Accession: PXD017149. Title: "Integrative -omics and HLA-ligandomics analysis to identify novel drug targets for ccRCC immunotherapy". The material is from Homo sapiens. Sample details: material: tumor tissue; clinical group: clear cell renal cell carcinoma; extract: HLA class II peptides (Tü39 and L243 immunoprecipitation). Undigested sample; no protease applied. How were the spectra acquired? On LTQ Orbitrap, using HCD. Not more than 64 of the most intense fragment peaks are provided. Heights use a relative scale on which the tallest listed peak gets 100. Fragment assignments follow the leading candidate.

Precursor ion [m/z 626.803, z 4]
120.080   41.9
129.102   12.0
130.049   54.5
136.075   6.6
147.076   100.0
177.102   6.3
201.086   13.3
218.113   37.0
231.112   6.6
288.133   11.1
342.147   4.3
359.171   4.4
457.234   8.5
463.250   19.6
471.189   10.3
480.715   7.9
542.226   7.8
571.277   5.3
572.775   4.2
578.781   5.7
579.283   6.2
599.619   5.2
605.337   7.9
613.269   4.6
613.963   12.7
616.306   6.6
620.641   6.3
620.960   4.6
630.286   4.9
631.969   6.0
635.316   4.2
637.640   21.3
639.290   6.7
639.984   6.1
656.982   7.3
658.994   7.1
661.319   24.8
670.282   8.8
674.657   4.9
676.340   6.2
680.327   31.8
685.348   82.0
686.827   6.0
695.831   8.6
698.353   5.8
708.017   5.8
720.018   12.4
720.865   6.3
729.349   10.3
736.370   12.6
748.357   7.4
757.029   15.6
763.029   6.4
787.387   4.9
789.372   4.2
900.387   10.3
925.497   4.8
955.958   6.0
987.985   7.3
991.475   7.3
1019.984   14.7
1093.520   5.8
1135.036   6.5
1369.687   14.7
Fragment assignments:
147.076  y1 +Q
218.113  y2 +A
925.497  b9
463.250  b9^2
1369.687  b13
685.348  b13^2
457.234  b13^3
613.963  b17^3
955.958  b18^2 +A
637.640  b18^3
991.475  b19^2 +A
661.319  b19^3
1019.984  b20^2 +G
680.327  b20^3
1093.520  b21^2 +F
729.349  b21^3
763.029  b22^3 +T
130.049  y1-NH3
201.086  y2-NH3
120.080  b2-NH3^2
676.340  b13-H2O^2
1135.036  b22-H2O^2
342.147  PPM(ox) internal
471.189  PPM(ox)E internal
542.226  PPM(ox)EA internal
Suggested sequence: VRRGNVAGDSKNDPPM(ox)EAAGFTAQ
Confidence: 90%
Intensity explained: 67%
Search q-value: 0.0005